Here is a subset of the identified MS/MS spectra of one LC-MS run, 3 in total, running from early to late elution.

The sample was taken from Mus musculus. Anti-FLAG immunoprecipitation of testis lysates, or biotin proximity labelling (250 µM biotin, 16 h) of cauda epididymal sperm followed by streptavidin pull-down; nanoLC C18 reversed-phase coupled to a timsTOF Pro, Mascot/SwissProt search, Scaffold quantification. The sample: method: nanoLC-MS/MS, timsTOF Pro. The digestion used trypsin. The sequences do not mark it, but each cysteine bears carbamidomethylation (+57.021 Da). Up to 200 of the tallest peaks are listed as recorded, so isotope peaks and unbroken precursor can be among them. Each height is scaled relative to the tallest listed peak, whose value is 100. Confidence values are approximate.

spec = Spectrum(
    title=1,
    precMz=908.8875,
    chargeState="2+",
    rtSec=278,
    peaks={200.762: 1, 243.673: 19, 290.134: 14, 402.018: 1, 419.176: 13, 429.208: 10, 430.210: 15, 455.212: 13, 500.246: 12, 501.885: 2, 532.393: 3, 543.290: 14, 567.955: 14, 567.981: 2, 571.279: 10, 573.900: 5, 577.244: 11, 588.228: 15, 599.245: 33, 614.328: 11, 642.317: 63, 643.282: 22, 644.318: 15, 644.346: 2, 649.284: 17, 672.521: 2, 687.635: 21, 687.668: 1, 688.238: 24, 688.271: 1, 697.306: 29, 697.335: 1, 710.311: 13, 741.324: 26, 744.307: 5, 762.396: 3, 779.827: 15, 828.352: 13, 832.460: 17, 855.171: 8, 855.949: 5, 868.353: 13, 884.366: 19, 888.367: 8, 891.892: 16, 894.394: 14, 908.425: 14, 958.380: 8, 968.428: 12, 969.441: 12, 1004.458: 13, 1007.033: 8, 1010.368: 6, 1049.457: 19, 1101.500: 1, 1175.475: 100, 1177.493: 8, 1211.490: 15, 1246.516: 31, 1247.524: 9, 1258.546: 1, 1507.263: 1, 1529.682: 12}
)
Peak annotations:
290.134 y(3) +PSS
419.176 y(4) +E
577.244 y(6) +AS
1175.475 y(12)
1246.516 y(13) +A
429.208 b(6)
500.246 b(7) +A
571.279 b(8) +A
642.317 b(9) +A
968.428 b(12) +PDN
744.307 y(8)-H2O
543.290 a(8)
614.328 a(9)
1247.524 y(13) iso1
Call: GASAAAAAAPDNSNAASEPSS
Reliability: very likely
PTMs: none | Mass error: -14.7 ppm | Share of listed intensity explained: 37% | Source protein: Selenide, water dikinase 2 (Sephs2, P97364) | Residues the ladder does not order: G1-A6, P10-N12, S13-A15, A16-S17, P19-S21

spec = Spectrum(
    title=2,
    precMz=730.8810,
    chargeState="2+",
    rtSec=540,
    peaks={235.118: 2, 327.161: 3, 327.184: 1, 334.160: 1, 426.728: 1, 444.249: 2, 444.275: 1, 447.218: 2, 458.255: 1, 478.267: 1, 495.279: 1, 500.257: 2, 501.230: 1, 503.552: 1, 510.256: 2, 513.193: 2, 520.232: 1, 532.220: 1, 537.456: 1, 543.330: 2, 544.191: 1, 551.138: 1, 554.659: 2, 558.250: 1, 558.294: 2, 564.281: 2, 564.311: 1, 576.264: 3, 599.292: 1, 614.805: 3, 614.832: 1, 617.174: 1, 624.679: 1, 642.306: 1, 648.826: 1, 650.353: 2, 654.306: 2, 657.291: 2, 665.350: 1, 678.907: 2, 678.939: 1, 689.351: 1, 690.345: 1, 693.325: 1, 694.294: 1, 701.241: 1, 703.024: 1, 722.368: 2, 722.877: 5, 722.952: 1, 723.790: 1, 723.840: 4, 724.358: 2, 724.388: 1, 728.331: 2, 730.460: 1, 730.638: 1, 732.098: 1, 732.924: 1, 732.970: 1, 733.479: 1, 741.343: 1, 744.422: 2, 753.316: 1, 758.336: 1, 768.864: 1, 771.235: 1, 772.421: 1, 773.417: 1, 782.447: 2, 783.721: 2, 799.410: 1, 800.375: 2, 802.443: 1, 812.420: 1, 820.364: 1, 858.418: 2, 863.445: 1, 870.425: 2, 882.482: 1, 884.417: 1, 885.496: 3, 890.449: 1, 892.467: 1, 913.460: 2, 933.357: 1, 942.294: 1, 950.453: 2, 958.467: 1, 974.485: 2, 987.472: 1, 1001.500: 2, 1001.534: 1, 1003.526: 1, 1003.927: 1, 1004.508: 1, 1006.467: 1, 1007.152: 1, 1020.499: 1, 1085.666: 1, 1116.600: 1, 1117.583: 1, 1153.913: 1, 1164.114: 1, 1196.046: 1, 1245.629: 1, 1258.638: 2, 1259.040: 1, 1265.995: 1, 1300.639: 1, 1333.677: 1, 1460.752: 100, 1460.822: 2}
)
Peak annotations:
447.218 y(5)
576.264 y(6) +E
689.351 y(7) +L
802.443 y(8) +L
1003.526 y(10) +NS
1116.600 y(11) +L
1245.629 y(12) +E
458.255 b(4)
772.421 b(7) +NSL
885.496 b(8) +L
558.250 y(6)-H2O
614.805 y(12)-NH3^2
327.161 b(3)-H2O
642.306 b(6)-NH3
648.826 b(13)-H2O^2
744.422 a(7)
722.368 prec-NH3^2
Call: KSELNSLLEGGEGK
Reliability: very likely
PTMs: none | Mass error: -3.0 ppm | Share of listed intensity explained: 11% | Source protein: WD repeat-containing protein 35 (Wdr35, Q8BND3) | Residues the ladder does not order: K1-S2, N5-S6, G10-K14

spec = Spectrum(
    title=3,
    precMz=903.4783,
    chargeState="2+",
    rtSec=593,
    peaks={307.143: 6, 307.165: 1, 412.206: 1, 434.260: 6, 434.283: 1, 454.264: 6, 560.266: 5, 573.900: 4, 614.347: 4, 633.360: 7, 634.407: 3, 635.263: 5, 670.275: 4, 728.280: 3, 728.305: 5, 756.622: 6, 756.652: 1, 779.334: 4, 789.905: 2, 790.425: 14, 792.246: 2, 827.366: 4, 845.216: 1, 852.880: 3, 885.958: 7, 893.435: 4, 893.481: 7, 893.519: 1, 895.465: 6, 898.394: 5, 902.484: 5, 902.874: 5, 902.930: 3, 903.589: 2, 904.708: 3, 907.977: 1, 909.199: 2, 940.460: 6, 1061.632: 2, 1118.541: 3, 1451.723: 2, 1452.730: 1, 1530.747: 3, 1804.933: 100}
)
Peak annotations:
307.143 y(2) +CK
728.305 y(6)
827.366 y(7) +V
940.460 y(8) +L
789.905 y(14)^2
1061.632 b(10)-NH3
Call: NLKPSNIVLVNSGYCK
Reliability: very likely
PTMs: only the fixed ones | Mass error: -4.7 ppm | Share of listed intensity explained: 9% | Source protein: Serine/threonine kinase-like domain-containing protein STKLD1 (Stkld1, Q80YS9) | Residues the ladder does not order: N1-L2, K3-V8, N11-Y14, C15-K16